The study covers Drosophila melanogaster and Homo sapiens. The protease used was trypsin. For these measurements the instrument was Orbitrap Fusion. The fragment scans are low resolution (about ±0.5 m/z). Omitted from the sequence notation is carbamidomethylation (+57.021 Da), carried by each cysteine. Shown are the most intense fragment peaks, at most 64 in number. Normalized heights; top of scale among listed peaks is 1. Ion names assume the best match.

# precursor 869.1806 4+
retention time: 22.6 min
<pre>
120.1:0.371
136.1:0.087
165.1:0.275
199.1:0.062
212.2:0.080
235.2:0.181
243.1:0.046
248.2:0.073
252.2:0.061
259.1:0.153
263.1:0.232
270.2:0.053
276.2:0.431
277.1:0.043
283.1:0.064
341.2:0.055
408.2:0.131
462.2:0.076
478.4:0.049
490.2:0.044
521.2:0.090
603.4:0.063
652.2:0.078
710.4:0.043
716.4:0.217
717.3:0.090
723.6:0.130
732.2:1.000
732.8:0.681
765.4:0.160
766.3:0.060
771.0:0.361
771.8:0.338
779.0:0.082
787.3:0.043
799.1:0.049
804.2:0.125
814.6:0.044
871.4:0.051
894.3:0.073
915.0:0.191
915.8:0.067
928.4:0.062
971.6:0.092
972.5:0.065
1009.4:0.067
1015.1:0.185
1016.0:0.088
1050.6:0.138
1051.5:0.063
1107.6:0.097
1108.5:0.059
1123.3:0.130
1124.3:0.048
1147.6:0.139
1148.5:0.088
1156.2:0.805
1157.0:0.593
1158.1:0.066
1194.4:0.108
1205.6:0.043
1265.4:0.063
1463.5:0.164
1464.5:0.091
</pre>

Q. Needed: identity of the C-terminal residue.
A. Arginine, symbol R.

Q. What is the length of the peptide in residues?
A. Number of residues: 32.

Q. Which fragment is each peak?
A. y6 (716.4), y10(2+) (603.4), y12(2+) +VD (710.4), y13(2+) +H (779.0), y15(2+) +NA (871.4), y17(2+) +LS (971.6), y18(2+) +S (1015.1), y19(2+) +A (1050.6), y20(2+) +N (1107.6), y21(2+) +P (1156.2), y21(3+) (771.0), y22(3+) +V (804.2), b2 +VY (263.1), b5 +VGA (490.2), b14(2+) (723.6), b28(2+) (1463.5), y20-H2O(3+) (732.8), a2 (235.2), a5 (462.2), y16(2+) or b18-H2O(2+) (915.0), Imm-F (120.1), Imm-Y (136.1), y6 isotope (717.3)

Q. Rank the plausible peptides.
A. VYVGAANQCTVPNASLSNAHVDCSNKPAIIFR
Estimated confidence: 0.99

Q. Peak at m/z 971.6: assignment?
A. That peak, m/z 971.6, is y17(2+): the last 17 residues (LSNAHVDCSNKPAIIFR), charge 2+.

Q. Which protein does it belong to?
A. Host cell factor (Hcf, Q9V4C8, Drosophila melanogaster), residues 1403 to 1434.

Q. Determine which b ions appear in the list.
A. b2, b5, b14 and b28.